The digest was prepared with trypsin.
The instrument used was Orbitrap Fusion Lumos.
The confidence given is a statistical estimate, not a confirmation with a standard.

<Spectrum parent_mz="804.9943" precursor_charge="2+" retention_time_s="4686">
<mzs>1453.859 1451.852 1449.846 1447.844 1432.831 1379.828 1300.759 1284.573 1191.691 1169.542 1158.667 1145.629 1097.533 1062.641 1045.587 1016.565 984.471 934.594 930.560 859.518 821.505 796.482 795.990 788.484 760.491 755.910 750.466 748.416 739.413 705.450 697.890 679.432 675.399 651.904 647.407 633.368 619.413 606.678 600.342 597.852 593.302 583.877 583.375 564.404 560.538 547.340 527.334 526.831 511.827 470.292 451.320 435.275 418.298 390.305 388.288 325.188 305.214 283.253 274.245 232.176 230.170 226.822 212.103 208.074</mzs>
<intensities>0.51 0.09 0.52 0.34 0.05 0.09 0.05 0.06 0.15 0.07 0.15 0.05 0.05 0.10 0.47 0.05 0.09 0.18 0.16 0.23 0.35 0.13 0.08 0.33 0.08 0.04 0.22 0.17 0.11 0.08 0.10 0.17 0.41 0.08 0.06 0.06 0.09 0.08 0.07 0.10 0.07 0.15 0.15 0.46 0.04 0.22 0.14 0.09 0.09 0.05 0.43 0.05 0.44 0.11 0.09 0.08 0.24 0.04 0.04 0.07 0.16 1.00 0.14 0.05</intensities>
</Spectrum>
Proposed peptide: [TMTpro]-LEQIAADIK[TMTpro] (near certain)
Modifications: a TMTpro tag on the N-terminus and a TMTpro tag on K9 | Chemical formula: C60[13C]14H127N13[15N]4O21 | Theoretical neutral mass: 1607.9744 Da | Precursor mass error: -0.2 ppm | Neutral mass: 1607.974 Da | Residues the ladder does not order: none
Matched peaks: 305.214 = cleaved tag, 390.305 = a(1), 418.298 = b(1), 451.320 = y(1), 547.340 = b(2), 564.404 = y(2), 647.407 = a(3), 675.399 = b(3), 679.432 = y(3), 750.466 = y(4), 760.491 = a(4), 788.484 = b(4), 795.990 = parent-H2O++, 796.482 = parent-NH3++, 821.505 = y(5), 859.518 = b(5), 930.560 = b(6), 934.594 = y(6), 1045.587 = b(7), 1062.641 = y(7), 1158.667 = b(8), 1191.691 = y(8)